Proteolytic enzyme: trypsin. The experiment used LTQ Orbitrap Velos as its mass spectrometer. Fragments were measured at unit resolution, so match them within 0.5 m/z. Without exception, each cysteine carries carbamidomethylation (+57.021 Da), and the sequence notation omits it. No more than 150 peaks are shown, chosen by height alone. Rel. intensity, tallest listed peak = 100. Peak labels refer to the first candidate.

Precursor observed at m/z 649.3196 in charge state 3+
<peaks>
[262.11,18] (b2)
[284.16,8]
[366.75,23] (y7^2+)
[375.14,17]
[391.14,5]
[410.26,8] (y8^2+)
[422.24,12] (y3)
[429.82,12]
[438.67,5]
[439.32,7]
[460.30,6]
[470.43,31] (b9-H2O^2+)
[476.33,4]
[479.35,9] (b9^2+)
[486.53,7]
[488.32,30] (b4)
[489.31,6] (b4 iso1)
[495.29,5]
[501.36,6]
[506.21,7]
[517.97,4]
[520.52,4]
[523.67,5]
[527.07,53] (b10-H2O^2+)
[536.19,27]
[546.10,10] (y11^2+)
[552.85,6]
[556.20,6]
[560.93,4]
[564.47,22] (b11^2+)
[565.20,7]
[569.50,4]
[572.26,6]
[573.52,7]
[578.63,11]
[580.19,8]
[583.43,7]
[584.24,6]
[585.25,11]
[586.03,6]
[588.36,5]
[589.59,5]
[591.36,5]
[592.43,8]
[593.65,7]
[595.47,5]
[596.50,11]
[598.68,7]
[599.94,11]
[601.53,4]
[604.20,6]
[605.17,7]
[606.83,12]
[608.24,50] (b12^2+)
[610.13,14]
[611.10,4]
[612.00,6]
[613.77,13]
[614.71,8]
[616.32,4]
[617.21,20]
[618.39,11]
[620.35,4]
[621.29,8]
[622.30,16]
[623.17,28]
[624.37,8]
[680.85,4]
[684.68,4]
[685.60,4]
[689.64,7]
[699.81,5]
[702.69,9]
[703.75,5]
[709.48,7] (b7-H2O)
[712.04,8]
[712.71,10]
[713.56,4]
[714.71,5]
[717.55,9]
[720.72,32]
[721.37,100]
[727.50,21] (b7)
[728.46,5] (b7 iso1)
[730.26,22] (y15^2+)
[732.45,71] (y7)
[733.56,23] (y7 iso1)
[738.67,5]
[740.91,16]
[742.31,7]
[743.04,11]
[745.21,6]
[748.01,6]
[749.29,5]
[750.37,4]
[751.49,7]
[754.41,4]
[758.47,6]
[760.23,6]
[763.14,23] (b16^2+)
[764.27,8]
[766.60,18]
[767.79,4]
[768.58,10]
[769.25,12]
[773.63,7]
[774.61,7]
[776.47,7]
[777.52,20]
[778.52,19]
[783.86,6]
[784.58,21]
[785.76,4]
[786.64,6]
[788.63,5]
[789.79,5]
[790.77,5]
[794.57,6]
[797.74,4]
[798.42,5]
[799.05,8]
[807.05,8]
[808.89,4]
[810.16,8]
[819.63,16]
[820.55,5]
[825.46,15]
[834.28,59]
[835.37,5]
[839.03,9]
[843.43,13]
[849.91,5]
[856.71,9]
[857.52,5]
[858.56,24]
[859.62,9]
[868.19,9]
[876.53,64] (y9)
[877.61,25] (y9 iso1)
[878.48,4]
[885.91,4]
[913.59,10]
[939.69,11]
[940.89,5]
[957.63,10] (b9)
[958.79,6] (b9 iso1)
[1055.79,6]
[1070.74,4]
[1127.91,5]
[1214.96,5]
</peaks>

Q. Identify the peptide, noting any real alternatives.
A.
  TCLLPAAETLGSPGGVSCR - 0.99

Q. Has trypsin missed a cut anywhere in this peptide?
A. Zero missed sites.

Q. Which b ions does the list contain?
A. b2, b4, b7, b9, b11, b12 and b16.

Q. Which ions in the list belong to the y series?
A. y3, y7, y8, y9, y11 and y15.

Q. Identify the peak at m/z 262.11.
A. The ion observed at m/z 262.11 is b2. It represents the first 2 residues (TC), charge 1+.